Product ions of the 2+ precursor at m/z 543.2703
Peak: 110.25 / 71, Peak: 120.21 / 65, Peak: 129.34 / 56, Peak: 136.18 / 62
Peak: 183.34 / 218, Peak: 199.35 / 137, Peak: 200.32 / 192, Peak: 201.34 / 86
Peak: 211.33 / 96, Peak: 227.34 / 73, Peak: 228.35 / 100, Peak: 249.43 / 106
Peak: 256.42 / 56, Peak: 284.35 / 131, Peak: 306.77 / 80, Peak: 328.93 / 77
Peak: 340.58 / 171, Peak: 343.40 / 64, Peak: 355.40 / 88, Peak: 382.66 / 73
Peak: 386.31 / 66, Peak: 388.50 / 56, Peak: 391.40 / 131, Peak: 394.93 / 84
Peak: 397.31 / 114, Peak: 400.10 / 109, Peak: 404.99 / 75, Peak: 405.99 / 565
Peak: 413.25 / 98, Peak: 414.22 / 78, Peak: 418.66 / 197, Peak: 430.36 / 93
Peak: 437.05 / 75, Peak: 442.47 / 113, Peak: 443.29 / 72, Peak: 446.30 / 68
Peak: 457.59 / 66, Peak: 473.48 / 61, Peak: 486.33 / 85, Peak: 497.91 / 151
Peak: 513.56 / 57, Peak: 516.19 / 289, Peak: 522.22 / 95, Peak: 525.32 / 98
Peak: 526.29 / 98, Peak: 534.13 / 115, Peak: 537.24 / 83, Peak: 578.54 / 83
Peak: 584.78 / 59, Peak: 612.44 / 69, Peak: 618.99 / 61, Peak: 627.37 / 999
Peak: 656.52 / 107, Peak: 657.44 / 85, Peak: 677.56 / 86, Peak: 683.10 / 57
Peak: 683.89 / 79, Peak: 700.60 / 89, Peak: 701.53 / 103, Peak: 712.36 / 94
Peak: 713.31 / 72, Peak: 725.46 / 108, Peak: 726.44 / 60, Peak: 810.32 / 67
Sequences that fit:
- QEAGAQQPTR	probable
Precursor mass error: -0.1 ppm
Bonds covered: 1 of 9
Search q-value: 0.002
Neutral mass: 1084.526 Da
Order not shown by the fragments: Q1-G4, A5-R10
Ions assigned: 700.60 (y6) | 386.31 (b4) | 612.44 (y5-NH3) | 405.99 (y8-H2O^2+) | 534.13 (parent-H2O^2+)

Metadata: The sample was sourced from Mus musculus. Conditions of this sample: material: retina; genotype: RhoP23H/WT heterozygous; health: retinitis pigmentosa model (autosomal dominant). Enzymatic digestion was performed using trypsin. Instrument used: Orbitrap Fusion Lumos. Fragmentation used: HCD. Fragment tolerance: 0.5 m/z.